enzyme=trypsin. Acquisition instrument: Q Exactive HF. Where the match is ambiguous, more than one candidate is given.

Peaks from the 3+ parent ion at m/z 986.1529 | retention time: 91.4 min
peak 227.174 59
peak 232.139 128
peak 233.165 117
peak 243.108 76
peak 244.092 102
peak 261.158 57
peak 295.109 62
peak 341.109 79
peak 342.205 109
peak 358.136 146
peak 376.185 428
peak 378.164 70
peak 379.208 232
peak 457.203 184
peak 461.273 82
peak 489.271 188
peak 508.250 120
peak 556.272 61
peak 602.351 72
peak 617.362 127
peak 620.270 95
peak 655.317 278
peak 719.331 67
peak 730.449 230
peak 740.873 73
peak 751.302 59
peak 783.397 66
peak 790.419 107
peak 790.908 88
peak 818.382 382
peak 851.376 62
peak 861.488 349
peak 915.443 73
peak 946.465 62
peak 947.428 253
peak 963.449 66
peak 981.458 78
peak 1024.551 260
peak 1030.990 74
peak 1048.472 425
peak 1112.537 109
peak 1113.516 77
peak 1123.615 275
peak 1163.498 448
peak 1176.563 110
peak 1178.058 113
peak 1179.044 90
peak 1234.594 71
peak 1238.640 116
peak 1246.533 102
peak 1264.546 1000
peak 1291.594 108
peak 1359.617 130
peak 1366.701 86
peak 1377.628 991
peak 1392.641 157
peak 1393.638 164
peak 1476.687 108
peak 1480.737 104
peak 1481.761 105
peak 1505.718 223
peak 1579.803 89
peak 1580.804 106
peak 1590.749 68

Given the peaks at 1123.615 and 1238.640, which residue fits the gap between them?
Difference 115.025, in line with aspartate (D) (residue mass 115.027).

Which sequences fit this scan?
KIFDLLMYVDQNVLTDTEYFEFGR, 99%

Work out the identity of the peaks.
232.139 (y2 +GR) | 379.208 (y3 +F) | 508.250 (y4 +E) | 655.317 (y5 +F) | 818.382 (y6 +Y) | 947.428 (y7 +E) | 1048.472 (y8 +T) | 1163.498 (y9 +D) | 1264.546 (y10 +T) | 1377.628 (y11 +L) | 1476.687 (y12 +V) | 1590.749 (y13 +N) | 617.362 (b5) | 730.449 (b6 +L) | 861.488 (b7 +M) | 1024.551 (b8 +Y) | 1123.615 (b9 +V) | 1238.640 (b10 +D) | 1366.701 (b11 +Q) | 1480.737 (b12 +N) | 740.873 (b12++) | 1579.803 (b13 +V) | 790.419 (b13++) | 1246.533 (y10-H2O) | 1359.617 (y11-H2O) | 227.174 (internal LL) | 233.165 (internal IF-CO) | 243.108 (internal QN) | 244.092 (internal DQ) | 261.158 (internal IF) | 295.109 (internal MY) | 358.136 (internal DQN) | 376.185 (internal IFD) | 378.164 (internal YVD) | 457.203 (internal VDQN) | 489.271 (internal IFDL) | 1580.804 (b13 isotope)

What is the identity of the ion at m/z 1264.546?
Peak m/z 1264.546 -> y10: the last 10 residues (TDTEYFEFGR), charge 1+.

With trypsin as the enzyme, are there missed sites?
It contains 1, located after K1.